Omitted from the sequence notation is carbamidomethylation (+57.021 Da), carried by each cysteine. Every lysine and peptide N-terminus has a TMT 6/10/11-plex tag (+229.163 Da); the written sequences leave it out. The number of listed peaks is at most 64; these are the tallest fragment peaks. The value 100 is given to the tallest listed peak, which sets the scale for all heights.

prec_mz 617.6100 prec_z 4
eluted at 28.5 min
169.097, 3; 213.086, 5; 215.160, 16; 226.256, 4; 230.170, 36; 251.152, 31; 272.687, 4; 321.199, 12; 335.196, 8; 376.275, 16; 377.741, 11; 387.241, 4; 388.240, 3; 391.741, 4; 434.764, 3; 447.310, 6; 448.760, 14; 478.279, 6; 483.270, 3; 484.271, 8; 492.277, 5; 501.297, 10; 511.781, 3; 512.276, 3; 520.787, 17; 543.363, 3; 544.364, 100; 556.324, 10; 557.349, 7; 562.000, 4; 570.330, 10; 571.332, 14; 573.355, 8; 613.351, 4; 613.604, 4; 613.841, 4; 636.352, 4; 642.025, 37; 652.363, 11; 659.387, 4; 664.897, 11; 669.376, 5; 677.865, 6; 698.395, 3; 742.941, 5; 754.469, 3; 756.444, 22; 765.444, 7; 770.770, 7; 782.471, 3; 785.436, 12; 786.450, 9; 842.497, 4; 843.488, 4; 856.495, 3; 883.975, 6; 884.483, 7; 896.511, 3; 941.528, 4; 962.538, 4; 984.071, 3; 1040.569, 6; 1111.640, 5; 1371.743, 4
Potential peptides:
  RDPALNSGVSQKPDPAK (0.99)
Modifications: only the fixed ones; Formula: C99[13C]12H186N27[15N]3O32; Calculated mass: 2466.4163 Da; Mass error: -2.2 ppm; Explained intensity: 78%; Bonds covered: 14 of 16
Peak assignments:
169.097 → internal PA
213.086 → internal DP
230.170 → whole tag
251.152 → b2++
272.687 → y3++
321.199 → y4-H2O++
335.196 → b4++
376.275 → y1
391.741 → b5++
447.310 → y2
448.760 → b6++
483.270 → b7-H2O++
484.271 → b2-NH3
492.277 → b7++
501.297 → b2
511.781 → b8-H2O++
512.276 → b8-NH3++
520.787 → b8++
544.364 → y3
557.349 → y6++
571.332 → b12+++
573.355 → internal SQK
613.351 → precursor-NH3++++
613.604 → precursor-NH3++++ isotope
613.841 → b10++
642.025 → b14+++
652.363 → b4-NH3
659.387 → y4
664.897 → y8++
677.865 → b11++
742.941 → y10++
756.444 → y5
765.444 → b5-NH3
782.471 → b5
786.450 → y11++
843.488 → y12++
856.495 → b12++
896.511 → b6
962.538 → b14++
984.071 → y15++
1040.569 → b8

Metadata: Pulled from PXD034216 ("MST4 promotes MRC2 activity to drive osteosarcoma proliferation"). Origin (species): Homo sapiens. Sample details: strain: SaOS-2; material: osteosarcoma cells; tmt mix: MST4 overexpression and empty vector control, three replicates each. Proteins were digested with trypsin. Spectra were recorded on Orbitrap Fusion using HCD fragmentation.